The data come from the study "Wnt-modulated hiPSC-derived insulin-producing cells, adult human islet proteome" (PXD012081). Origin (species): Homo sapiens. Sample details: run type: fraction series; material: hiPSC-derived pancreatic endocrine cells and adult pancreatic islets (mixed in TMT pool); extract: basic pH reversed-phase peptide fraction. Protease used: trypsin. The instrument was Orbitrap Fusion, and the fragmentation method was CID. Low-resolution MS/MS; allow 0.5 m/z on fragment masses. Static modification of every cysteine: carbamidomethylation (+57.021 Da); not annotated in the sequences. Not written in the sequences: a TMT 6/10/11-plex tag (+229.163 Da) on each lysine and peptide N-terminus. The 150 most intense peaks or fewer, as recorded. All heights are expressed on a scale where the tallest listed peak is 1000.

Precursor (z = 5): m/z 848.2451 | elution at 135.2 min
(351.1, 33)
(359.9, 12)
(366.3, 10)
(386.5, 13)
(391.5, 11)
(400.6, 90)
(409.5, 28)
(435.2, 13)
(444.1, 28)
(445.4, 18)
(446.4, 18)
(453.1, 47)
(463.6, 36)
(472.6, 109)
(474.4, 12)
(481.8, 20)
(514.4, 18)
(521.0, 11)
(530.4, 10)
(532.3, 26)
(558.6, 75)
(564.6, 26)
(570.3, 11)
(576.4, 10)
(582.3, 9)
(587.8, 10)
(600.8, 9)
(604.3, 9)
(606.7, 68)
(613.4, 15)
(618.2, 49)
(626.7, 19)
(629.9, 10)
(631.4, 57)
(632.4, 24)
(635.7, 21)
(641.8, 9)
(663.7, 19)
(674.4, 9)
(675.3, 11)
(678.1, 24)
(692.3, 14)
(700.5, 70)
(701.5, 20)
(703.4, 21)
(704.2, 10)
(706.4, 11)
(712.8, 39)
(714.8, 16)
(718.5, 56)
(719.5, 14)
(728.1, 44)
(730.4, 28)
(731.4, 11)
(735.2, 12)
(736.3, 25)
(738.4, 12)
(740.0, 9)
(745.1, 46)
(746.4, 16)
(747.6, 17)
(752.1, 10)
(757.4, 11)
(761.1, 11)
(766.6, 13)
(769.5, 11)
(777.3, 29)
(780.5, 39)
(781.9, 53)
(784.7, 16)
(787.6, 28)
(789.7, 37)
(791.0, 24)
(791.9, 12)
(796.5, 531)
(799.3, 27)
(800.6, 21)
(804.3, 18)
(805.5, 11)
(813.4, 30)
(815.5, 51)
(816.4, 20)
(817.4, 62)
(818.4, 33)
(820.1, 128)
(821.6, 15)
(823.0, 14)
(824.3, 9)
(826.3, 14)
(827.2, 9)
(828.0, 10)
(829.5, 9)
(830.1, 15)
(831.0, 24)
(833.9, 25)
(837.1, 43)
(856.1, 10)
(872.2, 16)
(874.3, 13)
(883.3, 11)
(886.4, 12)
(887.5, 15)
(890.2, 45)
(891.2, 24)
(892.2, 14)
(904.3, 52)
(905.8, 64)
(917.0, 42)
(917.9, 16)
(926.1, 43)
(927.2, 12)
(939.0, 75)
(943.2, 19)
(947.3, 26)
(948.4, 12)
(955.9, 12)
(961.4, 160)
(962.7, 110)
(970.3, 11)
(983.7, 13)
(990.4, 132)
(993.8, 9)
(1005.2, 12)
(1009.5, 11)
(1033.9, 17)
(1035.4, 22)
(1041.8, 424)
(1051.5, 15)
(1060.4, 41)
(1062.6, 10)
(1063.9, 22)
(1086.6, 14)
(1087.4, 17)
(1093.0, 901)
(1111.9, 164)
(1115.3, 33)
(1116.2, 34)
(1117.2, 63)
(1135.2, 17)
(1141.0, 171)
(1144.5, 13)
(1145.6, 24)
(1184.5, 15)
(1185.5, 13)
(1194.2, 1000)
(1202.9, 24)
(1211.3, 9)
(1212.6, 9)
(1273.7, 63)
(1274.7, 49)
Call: SQSVSVSGPGPGPGPGLCPGPNVLLNQQNPPAPQ(+0.98)PQHLAR (prob. 0.30) or SQSVSVSGPGPGPGPGLCPGPNVLLNQQN(+0.98)PPAPQPQHLAR (prob. 0.15) or SQSVSVSGPGPGPGPGLCPGPNVLLNQQNPPAPQPQ(+0.98)HLAR (prob. 0.15) or SQSVSVSGPGPGPGPGLCPGPNVLLN(+0.98)QQNPPAPQPQHLAR (prob. 0.15) or another sequence or form (prob. 0.25)
The fragments leave the site open.
Peak labels (top candidate):
y8: 947.3
y20++: 1117.2
y21++: 1145.6
y22++: 1194.2
y22+++: 796.5
y28+++: 990.4
y30+++: 1041.8
y32+++: 1093.0
y33+++: 1111.9
y34+++: 1141.0
b3: 532.3
b4: 631.4
b6: 817.4
b7: 904.3
b8: 961.4
b6-H2O: 799.3
b4 isotope: 632.4
b6 isotope: 818.4
y8 isotope: 948.4